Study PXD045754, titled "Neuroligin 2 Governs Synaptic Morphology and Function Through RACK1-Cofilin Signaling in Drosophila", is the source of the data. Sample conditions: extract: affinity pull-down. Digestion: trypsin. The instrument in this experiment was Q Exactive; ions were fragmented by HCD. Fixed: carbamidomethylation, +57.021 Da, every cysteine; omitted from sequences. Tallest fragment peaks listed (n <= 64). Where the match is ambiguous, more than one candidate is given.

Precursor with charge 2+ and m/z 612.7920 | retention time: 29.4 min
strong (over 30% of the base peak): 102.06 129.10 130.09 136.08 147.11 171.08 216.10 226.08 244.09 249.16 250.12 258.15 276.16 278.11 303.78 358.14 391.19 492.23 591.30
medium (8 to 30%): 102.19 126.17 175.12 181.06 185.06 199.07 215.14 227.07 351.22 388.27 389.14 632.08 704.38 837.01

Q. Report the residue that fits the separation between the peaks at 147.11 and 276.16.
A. The peaks are 129.05 apart, matching glutamate (E) with residue mass 129.04.

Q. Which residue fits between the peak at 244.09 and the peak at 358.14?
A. The distance between the peaks is 114.05, which fits the residue mass of asparagine (N), 114.04.

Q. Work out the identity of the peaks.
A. 147.11 -> y1 +K, 276.16 -> y2 +E, 492.23 -> y4 +TD, 591.30 -> y5 +V, 704.38 -> y6 +I, 244.09 -> b2 +NE, 358.14 -> b3 +N, 129.10 -> y1-H2O, 130.09 -> y1-NH3, 258.15 -> y2-H2O, 226.08 -> b2-H2O, 227.07 -> b2-NH3, 216.10 -> a2, 250.12 -> int(NY-CO), 278.11 -> int(NY), 102.06 -> imm. E, 136.08 -> imm. Y

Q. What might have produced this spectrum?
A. NENYIVTDEK, 99%

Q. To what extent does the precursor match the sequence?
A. +2.0 ppm, based on a calculated m/z of 612.7908.

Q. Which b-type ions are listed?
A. b2 and b3.